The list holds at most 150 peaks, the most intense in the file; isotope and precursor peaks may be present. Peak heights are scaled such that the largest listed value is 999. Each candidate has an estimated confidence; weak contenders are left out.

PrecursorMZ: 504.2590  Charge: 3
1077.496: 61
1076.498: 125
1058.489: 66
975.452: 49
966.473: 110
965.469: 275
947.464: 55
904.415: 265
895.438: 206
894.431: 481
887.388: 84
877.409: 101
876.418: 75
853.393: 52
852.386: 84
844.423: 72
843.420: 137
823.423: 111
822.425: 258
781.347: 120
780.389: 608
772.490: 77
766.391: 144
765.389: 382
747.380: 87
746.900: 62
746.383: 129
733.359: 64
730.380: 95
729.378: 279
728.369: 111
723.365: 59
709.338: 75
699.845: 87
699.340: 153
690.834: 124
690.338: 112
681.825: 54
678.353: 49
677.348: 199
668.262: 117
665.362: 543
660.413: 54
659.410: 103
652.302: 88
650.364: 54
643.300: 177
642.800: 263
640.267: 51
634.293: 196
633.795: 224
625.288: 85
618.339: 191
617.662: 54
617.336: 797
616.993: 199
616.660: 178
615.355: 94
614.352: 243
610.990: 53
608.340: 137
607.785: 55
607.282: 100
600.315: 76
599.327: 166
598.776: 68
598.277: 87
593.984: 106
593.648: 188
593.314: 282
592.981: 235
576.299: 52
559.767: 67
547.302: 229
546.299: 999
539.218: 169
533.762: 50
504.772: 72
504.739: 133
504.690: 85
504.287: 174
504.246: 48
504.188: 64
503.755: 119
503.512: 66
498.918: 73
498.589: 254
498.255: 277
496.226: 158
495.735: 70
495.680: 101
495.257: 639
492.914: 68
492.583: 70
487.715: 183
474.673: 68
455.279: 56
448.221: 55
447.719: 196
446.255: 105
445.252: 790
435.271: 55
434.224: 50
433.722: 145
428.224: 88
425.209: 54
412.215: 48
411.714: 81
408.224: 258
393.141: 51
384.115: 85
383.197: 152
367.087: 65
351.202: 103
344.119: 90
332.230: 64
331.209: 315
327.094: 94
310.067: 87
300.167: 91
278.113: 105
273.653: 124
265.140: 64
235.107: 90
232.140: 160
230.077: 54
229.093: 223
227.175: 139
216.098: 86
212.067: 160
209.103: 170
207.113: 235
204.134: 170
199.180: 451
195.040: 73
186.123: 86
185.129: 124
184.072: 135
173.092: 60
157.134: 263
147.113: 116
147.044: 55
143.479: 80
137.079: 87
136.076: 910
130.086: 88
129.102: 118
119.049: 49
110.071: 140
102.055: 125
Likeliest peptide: no peptide assigned
Measured neutral mass: 1509.755 Da

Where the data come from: The analysed material came from Caenorhabditis elegans. Sample details: treatment: BS3 cross-linking; dose: 0.5 mM BS3; extract: in-gel trypsin digest of cross-linked bands. Protease used: trypsin. Measured on Orbitrap Ascend.